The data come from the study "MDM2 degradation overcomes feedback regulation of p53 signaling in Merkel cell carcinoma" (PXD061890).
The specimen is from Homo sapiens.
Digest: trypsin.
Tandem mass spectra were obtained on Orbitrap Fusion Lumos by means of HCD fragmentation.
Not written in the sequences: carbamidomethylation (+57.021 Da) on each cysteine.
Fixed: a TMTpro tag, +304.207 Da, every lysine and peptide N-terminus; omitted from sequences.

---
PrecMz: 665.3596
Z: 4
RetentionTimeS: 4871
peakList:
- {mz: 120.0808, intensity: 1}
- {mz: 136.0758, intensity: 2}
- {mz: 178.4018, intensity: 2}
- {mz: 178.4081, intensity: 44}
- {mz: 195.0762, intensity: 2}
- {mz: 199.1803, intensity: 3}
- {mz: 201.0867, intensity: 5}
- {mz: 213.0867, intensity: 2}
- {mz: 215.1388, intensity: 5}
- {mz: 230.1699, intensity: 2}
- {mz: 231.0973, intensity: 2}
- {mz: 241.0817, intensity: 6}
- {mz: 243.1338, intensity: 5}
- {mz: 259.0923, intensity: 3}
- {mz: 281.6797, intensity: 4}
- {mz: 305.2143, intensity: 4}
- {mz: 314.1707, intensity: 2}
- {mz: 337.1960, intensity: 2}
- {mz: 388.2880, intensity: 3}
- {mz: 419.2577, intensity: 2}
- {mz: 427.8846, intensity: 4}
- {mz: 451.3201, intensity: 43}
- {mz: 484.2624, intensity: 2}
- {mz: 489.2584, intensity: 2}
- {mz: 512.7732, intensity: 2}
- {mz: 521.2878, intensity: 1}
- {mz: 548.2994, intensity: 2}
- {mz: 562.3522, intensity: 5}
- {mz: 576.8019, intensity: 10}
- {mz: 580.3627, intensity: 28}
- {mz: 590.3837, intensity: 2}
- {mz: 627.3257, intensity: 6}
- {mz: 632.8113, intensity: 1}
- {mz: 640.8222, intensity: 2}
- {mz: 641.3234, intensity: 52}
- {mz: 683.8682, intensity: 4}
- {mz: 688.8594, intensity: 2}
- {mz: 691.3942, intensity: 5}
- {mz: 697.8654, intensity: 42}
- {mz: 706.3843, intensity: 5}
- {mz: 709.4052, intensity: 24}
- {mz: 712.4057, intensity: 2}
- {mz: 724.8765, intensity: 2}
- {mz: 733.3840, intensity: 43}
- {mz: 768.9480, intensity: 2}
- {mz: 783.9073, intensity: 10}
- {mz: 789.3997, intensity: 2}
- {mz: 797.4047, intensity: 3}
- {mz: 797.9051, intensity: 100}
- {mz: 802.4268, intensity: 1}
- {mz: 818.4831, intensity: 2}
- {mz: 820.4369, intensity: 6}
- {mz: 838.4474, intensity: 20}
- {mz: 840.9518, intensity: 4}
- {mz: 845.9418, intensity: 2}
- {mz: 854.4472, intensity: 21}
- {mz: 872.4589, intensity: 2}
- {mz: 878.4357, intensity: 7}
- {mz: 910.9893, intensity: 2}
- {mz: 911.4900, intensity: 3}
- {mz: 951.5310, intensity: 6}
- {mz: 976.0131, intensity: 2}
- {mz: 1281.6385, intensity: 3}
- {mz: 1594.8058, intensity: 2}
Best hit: RFEETGQELAELLEEEK (99%)
Formula: C104[13C]14H190N24[15N]4O40; Precursor error: +1.8 ppm; Cleavages seen: 12 of 16; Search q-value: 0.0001; From protein: ADP-ribosylation factor-like protein 3 (ARL3, P36405); Location: 99-115; Taxon: Homo sapiens; Neutral mass: 2657.409 Da; Residues whose order the peaks leave open: R1-T5
Annotation: 797.9051 b11²⁺ | 641.3234 b8²⁺ | 733.3840 b10²⁺ | 451.3201 y1 | 697.8654 b9²⁺ | 580.3627 y2 | 709.4052 y3 | 854.4472 b12²⁺ | 838.4474 y4 | 576.8019 b7²⁺ | 241.0817 internal-EE-H2O | 951.5310 y5 | 820.4369 y4-H2O | 562.3522 y2-H2O | 691.3942 y3-H2O | 243.1338 internal-EL | 201.0867 internal-AE | 215.1388 internal-EL-CO | 281.6797 y2-H2O²⁺ | 305.2143 cleaved tag | 1281.6385 b8 | 259.0923 internal-EE | 911.4900 b13²⁺ M+1 | 231.0973 internal-ET | 213.0867 internal-ET-H2O | 910.9893 b13²⁺ | 789.3997 b11-NH3²⁺ | 512.7732 b6²⁺ | 845.9418 b12-NH3²⁺ | 1594.8058 b11 | 688.8594 b9-H2O²⁺ | 484.2624 b5²⁺ | 314.1707 internal-ELA | 724.8765 b10-NH3²⁺ | 120.0808 imm. F | 632.8113 b8-NH3²⁺